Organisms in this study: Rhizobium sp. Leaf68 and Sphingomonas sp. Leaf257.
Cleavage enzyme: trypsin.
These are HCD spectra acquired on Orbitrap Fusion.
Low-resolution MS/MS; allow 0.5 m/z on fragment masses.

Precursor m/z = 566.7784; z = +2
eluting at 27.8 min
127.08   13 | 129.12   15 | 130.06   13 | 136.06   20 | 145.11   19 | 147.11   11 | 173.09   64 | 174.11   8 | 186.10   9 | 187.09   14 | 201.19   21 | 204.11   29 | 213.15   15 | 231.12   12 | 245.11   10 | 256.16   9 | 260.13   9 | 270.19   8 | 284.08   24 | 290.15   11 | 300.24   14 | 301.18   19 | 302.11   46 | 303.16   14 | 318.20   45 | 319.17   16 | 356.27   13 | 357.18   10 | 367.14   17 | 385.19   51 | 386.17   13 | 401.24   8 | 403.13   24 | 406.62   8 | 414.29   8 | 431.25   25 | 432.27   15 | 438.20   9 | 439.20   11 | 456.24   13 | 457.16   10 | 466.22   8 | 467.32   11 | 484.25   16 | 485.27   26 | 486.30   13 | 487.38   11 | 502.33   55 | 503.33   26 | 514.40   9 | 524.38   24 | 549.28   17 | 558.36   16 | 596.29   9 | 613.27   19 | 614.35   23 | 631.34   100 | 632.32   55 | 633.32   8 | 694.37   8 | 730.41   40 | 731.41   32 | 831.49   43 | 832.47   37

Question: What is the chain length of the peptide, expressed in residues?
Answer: 11 residues.

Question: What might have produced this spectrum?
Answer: DGETVEALNGK (prob. 99%)

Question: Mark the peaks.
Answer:
m/z 129.12: y1-H2O
m/z 145.11: a2
m/z 147.11: y1
m/z 173.09: b2
m/z 186.10: y2-H2O
m/z 187.09: y2-NH3
m/z 204.11: y2
m/z 284.08: b3-H2O
m/z 301.18: y3-NH3
m/z 302.11: b3
m/z 318.20: y3
m/z 385.19: b4-H2O
m/z 386.17: b4-H2O isotope
m/z 403.13: b4
m/z 414.29: y4-NH3
m/z 431.25: y4
m/z 484.25: b5-H2O
m/z 485.27: y5-NH3
m/z 502.33: y5
m/z 613.27: b6-H2O
m/z 614.35: y6-NH3
m/z 631.34: y6
m/z 632.32: y6 isotope
m/z 730.41: y7
m/z 831.49: y8

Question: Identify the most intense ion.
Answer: Assignment for m/z 631.34: y6, i.e. the last 6 residues (EALNGK), charge 1+.

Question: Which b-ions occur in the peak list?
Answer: b2, b3 and b4.